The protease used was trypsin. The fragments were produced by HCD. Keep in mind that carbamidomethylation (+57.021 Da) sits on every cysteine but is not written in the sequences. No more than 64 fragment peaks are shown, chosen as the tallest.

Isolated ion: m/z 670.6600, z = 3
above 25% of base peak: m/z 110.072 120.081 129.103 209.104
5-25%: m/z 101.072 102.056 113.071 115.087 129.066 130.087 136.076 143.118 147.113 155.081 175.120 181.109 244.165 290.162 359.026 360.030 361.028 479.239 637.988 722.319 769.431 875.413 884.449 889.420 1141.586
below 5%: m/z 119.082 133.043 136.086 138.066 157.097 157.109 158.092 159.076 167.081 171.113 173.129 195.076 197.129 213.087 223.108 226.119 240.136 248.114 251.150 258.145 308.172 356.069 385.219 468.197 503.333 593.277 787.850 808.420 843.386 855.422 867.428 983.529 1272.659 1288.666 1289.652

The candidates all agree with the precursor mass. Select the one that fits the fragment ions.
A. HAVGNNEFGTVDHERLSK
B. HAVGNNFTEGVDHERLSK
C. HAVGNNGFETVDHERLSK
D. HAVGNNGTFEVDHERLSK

Chosen: A (HAVGNNEFGTVDHERLSK).

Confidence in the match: 0.90
Fragment annotation: 147.113 = y1; 503.333 = y4; 769.431 = y6; 385.219 = y6^2; 884.449 = y7; 983.529 = y8; 1141.586 = y10; 1288.666 = y11; 209.104 = b2; 308.172 = b3; 479.239 = b5; 593.277 = b6; 722.319 = b7; 129.103 = y1-18; 130.087 = y1-17; 867.428 = y7-17; 843.386 = y15-17^2; 290.162 = b3-18; 181.109 = a2; 143.118 = int AV-28; 157.097 = int VG; 159.076 = int GT; 171.113 = int AV; 240.136 = int GTV-18; 258.145 = int GTV; 102.056 = immonium E; 110.072 = immonium H; 120.081 = immonium F